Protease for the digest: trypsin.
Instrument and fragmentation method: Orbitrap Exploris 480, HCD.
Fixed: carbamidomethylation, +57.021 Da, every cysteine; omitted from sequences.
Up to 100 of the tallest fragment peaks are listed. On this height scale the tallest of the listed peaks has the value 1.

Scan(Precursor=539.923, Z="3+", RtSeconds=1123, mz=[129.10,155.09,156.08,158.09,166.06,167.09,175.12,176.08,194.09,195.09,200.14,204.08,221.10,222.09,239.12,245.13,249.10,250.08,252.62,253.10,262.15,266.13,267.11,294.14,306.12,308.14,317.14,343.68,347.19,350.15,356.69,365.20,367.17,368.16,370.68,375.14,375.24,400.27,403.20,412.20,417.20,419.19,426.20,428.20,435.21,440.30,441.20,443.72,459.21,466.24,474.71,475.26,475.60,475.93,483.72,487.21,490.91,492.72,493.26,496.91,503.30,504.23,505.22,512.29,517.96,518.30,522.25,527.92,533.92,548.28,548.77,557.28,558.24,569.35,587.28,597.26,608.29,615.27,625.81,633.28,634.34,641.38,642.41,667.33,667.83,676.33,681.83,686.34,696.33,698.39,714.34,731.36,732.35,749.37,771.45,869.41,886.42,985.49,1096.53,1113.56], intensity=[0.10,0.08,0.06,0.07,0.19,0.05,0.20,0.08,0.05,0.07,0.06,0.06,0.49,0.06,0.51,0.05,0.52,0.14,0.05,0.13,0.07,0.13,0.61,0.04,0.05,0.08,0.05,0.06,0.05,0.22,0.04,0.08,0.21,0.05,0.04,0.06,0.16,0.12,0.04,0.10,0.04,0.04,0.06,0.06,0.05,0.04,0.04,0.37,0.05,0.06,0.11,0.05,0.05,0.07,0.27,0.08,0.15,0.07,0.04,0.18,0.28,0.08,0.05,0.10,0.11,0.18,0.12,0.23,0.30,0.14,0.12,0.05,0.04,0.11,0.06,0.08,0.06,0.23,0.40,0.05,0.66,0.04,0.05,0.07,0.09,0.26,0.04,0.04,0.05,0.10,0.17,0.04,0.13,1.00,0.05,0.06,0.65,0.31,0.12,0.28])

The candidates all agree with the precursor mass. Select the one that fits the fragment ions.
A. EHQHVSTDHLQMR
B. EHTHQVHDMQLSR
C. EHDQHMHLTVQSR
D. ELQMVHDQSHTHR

Best fit: B
b and y ions that find a matching peak: 3 for A, 23 for B, 4 for C and 1 for D.

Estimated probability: 99%
Assignments:
y1-NH3	158.09
y1	175.12
a2	239.12
y2-NH3	245.13
b2-H2O	249.10
internal HD	253.10
y2	262.15
internal HQ	266.13
b2	267.11
b5-H2O^2	308.14
b5^2	317.14
b3-H2O	350.15
internal HQV	365.20
internal THQ	367.17
b3	368.16
internal DMQ	375.14
y3	375.24
b7-H2O^2	426.20
b7^2	435.21
y7^2	443.72
internal THQV	466.24
b8-H2O^2	483.72
b4-H2O	487.21
b8^2	492.72
y12^3	496.91
y4	503.30
internal HTHQ	504.23
b4	505.22
precursor-H2O^3	533.92
y9-H2O^2	548.28
y9-NH3^2	548.77
y9^2	557.28
b9^2	558.24
b5-H2O	615.27
y10^2	625.81
b5	633.28
y5	634.34
y11-H2O^2	667.33
y11-H2O^2 iso1	667.83
y11^2	676.33
b6-H2O	714.34
y6-H2O	731.36
b6	732.35
y6	749.37
b7	869.41
y7	886.42
y8	985.49
y9-NH3	1096.53
y9	1113.56